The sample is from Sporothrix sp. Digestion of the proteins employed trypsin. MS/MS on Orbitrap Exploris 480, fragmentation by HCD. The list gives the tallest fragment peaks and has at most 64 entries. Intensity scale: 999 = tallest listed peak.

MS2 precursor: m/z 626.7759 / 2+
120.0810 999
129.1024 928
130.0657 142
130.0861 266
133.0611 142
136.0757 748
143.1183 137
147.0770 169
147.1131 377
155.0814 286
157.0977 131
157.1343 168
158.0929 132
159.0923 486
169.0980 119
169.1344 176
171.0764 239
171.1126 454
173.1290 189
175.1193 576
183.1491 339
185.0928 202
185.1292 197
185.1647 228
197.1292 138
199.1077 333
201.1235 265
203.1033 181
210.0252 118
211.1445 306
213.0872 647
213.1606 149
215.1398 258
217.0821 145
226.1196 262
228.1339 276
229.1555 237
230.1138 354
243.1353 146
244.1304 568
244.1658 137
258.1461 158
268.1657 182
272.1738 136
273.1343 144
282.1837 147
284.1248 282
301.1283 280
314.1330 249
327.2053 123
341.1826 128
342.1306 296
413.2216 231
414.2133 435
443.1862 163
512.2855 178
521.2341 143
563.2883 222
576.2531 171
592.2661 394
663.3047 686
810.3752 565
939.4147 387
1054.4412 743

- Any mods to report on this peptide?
  Yes (carbamidomethylation on C8).

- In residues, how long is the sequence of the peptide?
  10 residues in total.

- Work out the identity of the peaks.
  120.08 imm F
158.09 y1-NH3
159.09 imm W
171.11 a2
175.12 y1
199.11 b2
314.13 b3
342.13 int(PDE)
521.23 y3
576.25 y9++
592.27 y4
663.30 y5
810.38 y6
939.41 y7
1054.44 y8

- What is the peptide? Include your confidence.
  1. TPDEFAAC[Carbamidomethyl]WR (0.99)

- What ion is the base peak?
  That peak, m/z 120.0810, is imm F: the immonium ion of phenylalanine.

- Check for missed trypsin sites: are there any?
  No, none.